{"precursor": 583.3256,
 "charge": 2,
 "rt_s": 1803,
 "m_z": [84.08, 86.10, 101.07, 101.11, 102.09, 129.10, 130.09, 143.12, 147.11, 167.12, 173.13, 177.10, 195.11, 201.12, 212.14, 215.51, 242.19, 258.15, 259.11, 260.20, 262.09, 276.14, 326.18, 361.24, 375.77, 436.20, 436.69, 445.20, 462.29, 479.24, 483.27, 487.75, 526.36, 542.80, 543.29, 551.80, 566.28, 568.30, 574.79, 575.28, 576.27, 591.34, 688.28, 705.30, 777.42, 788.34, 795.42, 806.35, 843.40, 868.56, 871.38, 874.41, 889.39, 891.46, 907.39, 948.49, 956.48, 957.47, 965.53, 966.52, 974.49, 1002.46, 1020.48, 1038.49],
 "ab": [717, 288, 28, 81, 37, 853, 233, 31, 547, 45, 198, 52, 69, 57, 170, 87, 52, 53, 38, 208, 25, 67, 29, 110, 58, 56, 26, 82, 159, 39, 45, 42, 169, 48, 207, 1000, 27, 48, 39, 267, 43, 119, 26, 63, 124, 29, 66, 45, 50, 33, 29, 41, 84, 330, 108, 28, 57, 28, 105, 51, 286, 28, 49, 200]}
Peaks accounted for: {"y_5": 568.30, "y_7": 795.42, "y_9": 965.53, "y_9^2+": 483.27, "b_2": 201.12, "b_3": 258.15, "y_5-NH3^2+": 276.14, "a_2": 173.13, "imm. L/I": 86.10}
Call: TVGININHAAR
How sure: 0.90
Runners-up: n/a
PTMs: none; Chemical formula: C49H84N18O15; Monoisotopic mass: 1164.6364 Da; Error: +0.3 ppm; Intensity explained: 11%; Bonds covered: 4 of 10; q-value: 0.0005; Protein match: Uncharacterized protein (Esi_0013_0141, D8LEC3); Organism: Ectocarpus siliculosus; Order taken from the database: T1-V2, N5-I6, N7-R11
Further peaks fit a co-eluting peptide: KM[Oxidation]NWETTLK (2+), giving y_1 147.11, y_2 260.20, y_3 361.24, y_4 462.29, y_5 591.34, y_6 777.42, b_6 806.35, y_7 891.46, b_7 907.39, b_8 1020.48, y_8 1038.49

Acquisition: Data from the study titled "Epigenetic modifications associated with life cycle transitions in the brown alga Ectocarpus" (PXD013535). The sample comes from Ectocarpus siliculosus. Conditions of this sample: strain: Ec32; material: histones from isolated nuclei; extract: acid-extracted histones, SDS-PAGE gel band, protease digest. Proteolysis: trypsin. Which instrument and fragmentation? Q Exactive HF-X and HCD.